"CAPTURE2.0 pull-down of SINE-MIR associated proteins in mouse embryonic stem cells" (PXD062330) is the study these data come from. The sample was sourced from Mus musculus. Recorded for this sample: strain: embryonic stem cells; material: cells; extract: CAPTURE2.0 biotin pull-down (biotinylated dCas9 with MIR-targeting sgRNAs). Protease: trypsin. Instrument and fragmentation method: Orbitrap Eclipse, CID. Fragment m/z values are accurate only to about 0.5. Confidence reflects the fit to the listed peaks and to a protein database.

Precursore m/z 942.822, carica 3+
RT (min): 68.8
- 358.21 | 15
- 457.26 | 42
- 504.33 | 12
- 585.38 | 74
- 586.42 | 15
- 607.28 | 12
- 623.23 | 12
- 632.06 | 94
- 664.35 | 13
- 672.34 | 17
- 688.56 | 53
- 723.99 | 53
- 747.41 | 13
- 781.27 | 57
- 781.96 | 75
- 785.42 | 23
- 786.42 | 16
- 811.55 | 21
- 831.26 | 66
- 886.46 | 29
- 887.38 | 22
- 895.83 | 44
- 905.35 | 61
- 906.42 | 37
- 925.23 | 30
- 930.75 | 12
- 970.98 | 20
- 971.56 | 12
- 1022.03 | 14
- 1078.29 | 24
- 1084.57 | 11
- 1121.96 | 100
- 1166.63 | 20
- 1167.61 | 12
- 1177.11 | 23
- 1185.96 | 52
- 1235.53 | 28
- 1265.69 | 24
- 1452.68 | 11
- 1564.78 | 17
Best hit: (+229.16)-QVQSLTC(+47.98)EVDALK(+229.16)GTNESLER
Confidence in the match: 85%
Competing matches: something else (prob. 15%)
Modified residues: a TMT 6/10/11-plex tag on the N-terminus, trioxidation on C7 and a TMT 6/10/11-plex tag on K13 | Calculated mass: 2825.4482 Da | Explained intensity: 78% | Bond coverage: 15 of 20 | Protein match: Vimentin (Vim, P20152) | Protein positions: 322-342 | Taxon: Mus musculus | Neutral mass: 2825.444 Da
Matched peaks:
- 358.21: b1
- 457.26: b2
- 504.33: y4
- 585.38: b3
- 586.42: b3 13C
- 632.06: y9++
- 672.34: b4
- 688.56: y10++
- 723.99: y11++
- 747.41: y6
- 781.27: y12++
- 785.42: b5
- 831.26: y13++
- 886.46: b6
- 895.83: y14++
- 905.35: y8
- 906.42: y8 13C
- 970.98: y15++
- 1078.29: y17++
- 1121.96: y18++
- 1166.63: b8
- 1167.61: b8 13C
- 1185.96: y19++
- 1235.53: y20++
- 1265.69: b9
- 1564.78: b12